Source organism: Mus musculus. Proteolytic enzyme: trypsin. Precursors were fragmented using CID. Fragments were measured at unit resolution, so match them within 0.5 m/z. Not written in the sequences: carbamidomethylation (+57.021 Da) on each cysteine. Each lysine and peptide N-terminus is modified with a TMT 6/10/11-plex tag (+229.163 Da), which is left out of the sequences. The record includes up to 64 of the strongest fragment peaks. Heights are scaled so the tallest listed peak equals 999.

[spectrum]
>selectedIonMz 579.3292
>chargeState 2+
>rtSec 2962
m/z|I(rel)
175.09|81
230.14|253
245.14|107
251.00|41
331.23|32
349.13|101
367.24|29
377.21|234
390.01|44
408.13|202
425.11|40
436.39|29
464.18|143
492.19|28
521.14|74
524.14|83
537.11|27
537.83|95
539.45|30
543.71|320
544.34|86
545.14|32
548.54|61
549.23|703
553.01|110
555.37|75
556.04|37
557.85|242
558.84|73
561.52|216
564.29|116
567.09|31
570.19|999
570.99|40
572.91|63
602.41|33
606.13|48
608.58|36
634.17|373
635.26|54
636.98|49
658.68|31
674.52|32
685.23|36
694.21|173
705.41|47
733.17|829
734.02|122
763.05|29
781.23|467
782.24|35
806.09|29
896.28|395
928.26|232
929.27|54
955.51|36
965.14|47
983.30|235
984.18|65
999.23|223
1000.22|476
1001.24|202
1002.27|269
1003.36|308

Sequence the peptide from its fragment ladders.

Converting the precursor at m/z 579.3292 (2+) to neutral mass gives 1156.644 Da.

Stepping through the y ions from the C-terminus, beginning from water plus a proton (19.018):
y1 175.09: +156.07 = R
y3 425.11: +250.02 = possibly H + L/I, or S + Y
y4 524.14: +99.03 = V
y6 694.21: +170.07 = possibly A + V, or G + L/I
y7 781.23: +87.02 = S
Going from the last y ion to the whole peptide (MH+): 376.42 = F with the terminal +229.16

b series from the N-terminal end, starting value H+ (1.007):
b1 377.21: +376.20 = F with the terminal +229.16
b2 464.18: +86.97 = S
b3 521.14: +56.96 = G
b4 634.17: +113.03 = L/I
b5 733.17: +99.00 = V
b6 896.28: +163.11 = Y
b7 983.30: +87.02 = S
From the final b ion to the whole peptide (MH+ minus water): 156.34 = R

For the matched peptide, FSGIVYSR, the calculated mass is 1156.644 Da. The masses do not tell L from I, so that choice is not read from the ladders.

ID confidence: very high, 99%
What each peak is:
* 175.09 = y1
* 425.11 = y3
* 524.14 = y4
* 694.21 = y6
* 781.23 = y7
* 377.21 = b1
* 464.18 = b2
* 521.14 = b3
* 634.17 = b4
* 733.17 = b5
* 896.28 = b6
* 983.30 = b7
* 408.13 = y3-NH3
* 349.13 = a1
* 570.19 = precursor-H2O++
* 635.26 = b4 M+1
* 734.02 = b5 M+1
* 782.24 = y7 M+1
* 984.18 = b7 M+1